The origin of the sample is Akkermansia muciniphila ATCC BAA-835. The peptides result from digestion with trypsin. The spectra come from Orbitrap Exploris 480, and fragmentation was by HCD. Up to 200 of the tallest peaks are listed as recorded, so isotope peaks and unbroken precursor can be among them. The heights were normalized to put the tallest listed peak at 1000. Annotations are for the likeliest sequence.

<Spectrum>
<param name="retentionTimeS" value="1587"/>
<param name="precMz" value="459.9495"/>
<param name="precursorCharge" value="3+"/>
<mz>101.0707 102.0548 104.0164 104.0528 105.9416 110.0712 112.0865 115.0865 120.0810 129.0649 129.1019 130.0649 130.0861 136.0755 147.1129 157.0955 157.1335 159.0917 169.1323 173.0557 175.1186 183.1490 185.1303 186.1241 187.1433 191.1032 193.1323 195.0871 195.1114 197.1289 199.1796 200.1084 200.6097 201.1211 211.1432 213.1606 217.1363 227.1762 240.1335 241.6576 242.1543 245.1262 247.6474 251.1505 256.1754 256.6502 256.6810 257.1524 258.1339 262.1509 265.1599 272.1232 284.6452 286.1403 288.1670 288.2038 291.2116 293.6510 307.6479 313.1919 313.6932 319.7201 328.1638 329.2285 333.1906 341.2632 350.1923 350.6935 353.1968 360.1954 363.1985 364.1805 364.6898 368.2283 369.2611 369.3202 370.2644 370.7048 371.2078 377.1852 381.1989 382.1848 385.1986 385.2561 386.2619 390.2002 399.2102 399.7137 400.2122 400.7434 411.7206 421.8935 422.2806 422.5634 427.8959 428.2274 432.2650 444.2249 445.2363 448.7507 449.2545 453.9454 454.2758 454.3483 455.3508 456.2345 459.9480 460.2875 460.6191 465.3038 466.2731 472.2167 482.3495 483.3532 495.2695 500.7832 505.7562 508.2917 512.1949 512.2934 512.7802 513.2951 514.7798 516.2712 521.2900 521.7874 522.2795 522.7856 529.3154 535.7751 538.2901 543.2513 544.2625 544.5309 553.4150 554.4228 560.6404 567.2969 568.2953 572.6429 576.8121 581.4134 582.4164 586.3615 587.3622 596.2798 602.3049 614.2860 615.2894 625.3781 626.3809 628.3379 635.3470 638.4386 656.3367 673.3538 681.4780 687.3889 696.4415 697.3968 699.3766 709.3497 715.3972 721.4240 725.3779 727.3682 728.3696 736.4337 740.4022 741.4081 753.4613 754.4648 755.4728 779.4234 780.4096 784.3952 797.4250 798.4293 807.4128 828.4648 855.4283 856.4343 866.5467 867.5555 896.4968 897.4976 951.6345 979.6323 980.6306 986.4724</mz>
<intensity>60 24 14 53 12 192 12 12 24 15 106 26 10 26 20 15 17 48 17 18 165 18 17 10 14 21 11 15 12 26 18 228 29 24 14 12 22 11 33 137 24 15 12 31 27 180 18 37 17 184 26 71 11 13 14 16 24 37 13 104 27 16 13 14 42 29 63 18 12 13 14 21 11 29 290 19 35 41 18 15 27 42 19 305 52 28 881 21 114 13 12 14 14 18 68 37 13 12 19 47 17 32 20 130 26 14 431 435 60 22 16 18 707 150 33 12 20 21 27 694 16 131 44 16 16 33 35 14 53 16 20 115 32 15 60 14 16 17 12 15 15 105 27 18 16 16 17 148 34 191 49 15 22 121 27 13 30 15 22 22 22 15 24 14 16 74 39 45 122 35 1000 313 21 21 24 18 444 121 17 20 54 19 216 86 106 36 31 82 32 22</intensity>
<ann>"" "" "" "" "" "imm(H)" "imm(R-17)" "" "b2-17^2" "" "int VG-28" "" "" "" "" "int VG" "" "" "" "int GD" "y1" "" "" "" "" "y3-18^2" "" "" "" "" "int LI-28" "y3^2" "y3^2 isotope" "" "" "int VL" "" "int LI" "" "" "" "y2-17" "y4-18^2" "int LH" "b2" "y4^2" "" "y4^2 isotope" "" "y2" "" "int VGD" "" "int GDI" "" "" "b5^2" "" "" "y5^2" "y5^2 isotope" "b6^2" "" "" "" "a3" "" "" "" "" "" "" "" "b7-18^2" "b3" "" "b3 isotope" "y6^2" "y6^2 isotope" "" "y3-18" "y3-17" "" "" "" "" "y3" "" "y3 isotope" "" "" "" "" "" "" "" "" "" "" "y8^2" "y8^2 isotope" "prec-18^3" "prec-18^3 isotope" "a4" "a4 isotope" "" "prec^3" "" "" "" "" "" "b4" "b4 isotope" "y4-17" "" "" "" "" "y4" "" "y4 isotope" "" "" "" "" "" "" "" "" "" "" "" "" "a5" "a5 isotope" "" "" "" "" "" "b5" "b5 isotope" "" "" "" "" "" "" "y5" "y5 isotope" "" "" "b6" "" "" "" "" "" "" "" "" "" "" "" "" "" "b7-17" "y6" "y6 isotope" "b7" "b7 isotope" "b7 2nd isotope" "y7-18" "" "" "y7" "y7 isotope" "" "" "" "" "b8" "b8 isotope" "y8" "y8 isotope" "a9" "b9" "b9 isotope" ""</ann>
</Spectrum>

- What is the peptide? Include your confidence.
  1) RVLIVGDILHSR (confidence 99%)
Apparently also in the isolation window: AGREEALQMLEKKDTLPPIR (5+, m/z 459.86): 129.0649 b2; 288.2038 y2; 385.2561 y3; 543.2513 b5; 614.2860 b6; 696.4415 y6; 727.3682 b7; 855.4283 b8; 986.4724 b9